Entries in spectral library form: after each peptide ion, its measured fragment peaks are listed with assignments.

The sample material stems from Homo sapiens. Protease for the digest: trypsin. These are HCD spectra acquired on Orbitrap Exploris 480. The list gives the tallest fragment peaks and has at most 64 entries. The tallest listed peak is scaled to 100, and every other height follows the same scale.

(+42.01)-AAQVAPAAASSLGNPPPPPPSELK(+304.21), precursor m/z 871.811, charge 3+
110.0712 : 19.3
120.0808 : 12.6
136.0617 : 6.3
136.0757 : 10.2
152.0567 : 9.3
167.1178 : 10.3 internal PP-28
169.0971 : 7.5 internal AP
175.1189 : 6.9
185.0920 : 51.9 b(2)
195.1128 : 22.0 internal PP
200.1029 : 75.1 internal AQ
202.1186 : 29.5
228.1340 : 5.1 internal QV
230.1701 : 15.6
240.1342 : 17.2 internal APA
254.1499 : 6.2
283.1762 : 4.9
285.1556 : 5.4 a(3)
299.1715 : 11.6 internal AQV
305.2144 : 10.2 whole tag
311.1713 : 16.7 internal APAA
313.1506 : 100.0 b(3)
342.1295 : 5.3
380.1933 : 5.9
382.2086 : 5.2 internal LGNP
384.2242 : 7.1 a(4)
388.2877 : 4.4
398.2033 : 8.0 internal PAAAS
412.2190 : 67.6 b(4)
418.2986 : 5.0
434.2573 : 15.4
439.2690 : 7.5 y(5)^2
451.3198 : 29.4 y(1)
467.2253 : 5.1
483.2560 : 18.6 b(5)
487.7956 : 45.7 y(6)^2
536.3220 : 42.1 y(7)^2
547.3409 : 9.2
564.4039 : 8.8 y(2)
580.3087 : 5.2 b(6)
584.8484 : 52.7 y(8)^2
604.3623 : 4.7
633.3746 : 16.6 y(9)^2
675.4003 : 10.1
681.9009 : 14.5 y(10)^2
693.4468 : 5.4 y(3)
721.4059 : 6.1
723.3314 : 11.4
744.4212 : 16.6
761.4478 : 6.7
769.3851 : 6.4
780.4779 : 5.6 y(4)
792.4415 : 5.8
840.4210 : 4.8
844.4897 : 5.6
877.5312 : 23.3 y(5)
919.4494 : 4.9
974.5844 : 60.3 y(6)
1011.5636 : 4.8
1013.5724 : 7.1
1071.6372 : 59.7 y(7)
1168.6895 : 59.4 y(8)
1265.7435 : 15.1 y(9)
1362.7953 : 6.6 y(10)
Match confidence: confident

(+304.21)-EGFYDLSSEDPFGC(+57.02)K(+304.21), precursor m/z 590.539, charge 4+
110.0712 : 36.0
120.0807 : 30.7 Imm-F
136.0617 : 4.0
136.0756 : 51.5 Imm-Y
158.0924 : 4.7
159.0761 : 5.6
175.1187 : 15.6
199.1076 : 10.0
201.1231 : 5.8
227.1024 : 12.5
230.1700 : 27.2
233.1281 : 8.4
245.0766 : 5.6
248.1938 : 3.7
279.0978 : 4.1
295.1935 : 23.8
305.2141 : 28.5 whole tag
310.2040 : 14.1
323.2247 : 16.2
340.1859 : 6.2
370.1670 : 12.3
376.2874 : 25.6
388.2878 : 6.8
390.3035 : 6.0
392.2457 : 3.9
404.2824 : 100.0
406.2614 : 3.8 a(1)
418.2982 : 19.2
434.2576 : 4.4 b(1)
447.3258 : 4.0
451.3195 : 42.4 y(1)
458.3080 : 3.9
464.7470 : 4.0
475.3189 : 7.0
477.2405 : 6.3
491.2771 : 11.9 b(2)
505.3308 : 3.7
506.2864 : 5.2
522.3571 : 5.2
546.3718 : 4.5
562.3676 : 15.0
564.4034 : 3.7
577.3127 : 3.7
604.3616 : 5.7
610.3502 : 6.6 a(3)
611.3507 : 6.7 y(2)
623.4049 : 4.2
638.3463 : 18.9 b(3)
668.3715 : 15.5 y(3)
691.3995 : 4.7
737.3920 : 3.9
801.4119 : 3.8 b(4)
831.4351 : 4.3
864.4268 : 4.0
865.4280 : 7.9
866.4302 : 10.7
916.4367 : 16.5 b(5)
1022.6161 : 4.6
1023.6216 : 6.3
1023.7025 : 3.8
1024.7042 : 5.5
1025.6138 : 5.2
1025.7046 : 5.6
1026.6981 : 7.7
Match confidence: confident

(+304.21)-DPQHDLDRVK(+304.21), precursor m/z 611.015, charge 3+
110.0712 : 68.9 Imm-H
111.0440 : 7.9
112.0505 : 27.4
112.0870 : 12.0 Imm-R-17
115.0866 : 7.8
136.0617 : 66.2
136.0757 : 17.2
152.0566 : 43.1
158.0925 : 11.5
170.0814 : 8.6
173.1498 : 9.3
175.1189 : 51.1
198.0763 : 12.3
226.1186 : 7.1
230.1701 : 63.7
239.0951 : 6.7
248.1939 : 6.9
253.0934 : 7.9
285.0103 : 7.0
290.1461 : 6.5
305.2144 : 39.4 whole tag
312.0496 : 12.9
322.2415 : 10.4
323.2252 : 15.4
348.2561 : 8.4
353.7481 : 9.9 y(3)^2
356.0701 : 15.3
388.2881 : 15.5
392.2477 : 7.9 a(1)
420.2411 : 100.0 b(1)
434.2569 : 7.9
449.2227 : 8.1 b(5)^2
451.3198 : 67.4 y(1)
467.8032 : 22.7 y(5)^2
478.2045 : 10.2 internal PQHD
512.2811 : 7.5
522.3563 : 9.8
525.3140 : 9.0 y(6)^2
549.3661 : 14.6
636.4008 : 6.9
645.3516 : 13.5 b(3)
692.3067 : 7.2
705.9027 : 7.4
706.3199 : 6.6 internal PQHDLD
706.4026 : 75.6 y(9)^2
706.4888 : 8.0 y(3)
777.4758 : 11.9
780.4827 : 9.1
801.4379 : 7.4
829.4460 : 7.6
837.4589 : 21.9
837.9593 : 34.5
897.4404 : 8.4 b(5)
1238.6554 : 7.4
1239.6580 : 9.7
1254.6696 : 35.8
1255.6759 : 57.9
1256.6790 : 58.4
1283.6787 : 6.9
1284.6700 : 7.0
1516.7792 : 27.6
1518.6451 : 8.2
1518.7942 : 17.9
1522.7954 : 12.3
Match confidence: confident